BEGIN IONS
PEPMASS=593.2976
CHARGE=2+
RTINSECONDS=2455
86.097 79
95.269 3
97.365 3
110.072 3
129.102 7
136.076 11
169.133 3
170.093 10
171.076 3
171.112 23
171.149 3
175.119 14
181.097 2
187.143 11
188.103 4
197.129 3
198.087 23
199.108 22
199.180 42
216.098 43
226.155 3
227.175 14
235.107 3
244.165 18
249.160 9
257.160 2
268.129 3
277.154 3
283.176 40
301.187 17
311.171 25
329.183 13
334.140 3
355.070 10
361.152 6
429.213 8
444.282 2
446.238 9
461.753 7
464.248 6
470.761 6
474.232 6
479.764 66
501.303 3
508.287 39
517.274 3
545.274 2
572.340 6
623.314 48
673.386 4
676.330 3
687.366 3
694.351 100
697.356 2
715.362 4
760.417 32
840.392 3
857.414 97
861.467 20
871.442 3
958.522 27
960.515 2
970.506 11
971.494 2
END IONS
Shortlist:
#1 GGTLYAN[+0.9840]GLYR - 0.99
Modifications: deamidation on N7
Elemental formula: C53H80N14O17
Error: -1.6 ppm
Explained intensity: 58%
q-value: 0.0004
Order taken from the database: G1-T3, G8-Y10
Marked peaks:
694.35,y6
857.41,y7
86.10,imm(L/I)
623.31,y5
216.10,b3
508.29,y4
311.17,b4-H2O
198.09,b3-H2O
171.11,int. GL
301.19,a4
175.12,y1
329.18,b4
136.08,imm(Y)
970.51,y8
249.16,int. LY-CO
429.21,y7²⁺
474.23,b5-H2O
188.10,a3
277.15,int. LY
840.39,y7-NH3
235.11,int. YA
545.27,b6-H2O

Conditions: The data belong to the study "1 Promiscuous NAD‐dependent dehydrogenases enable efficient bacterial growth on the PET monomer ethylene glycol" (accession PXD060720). organism=Paracoccus denitrificans SD1. The sample: material: cells. Protease for the digest: trypsin. Measured on Orbitrap Exploris 480 (HCD).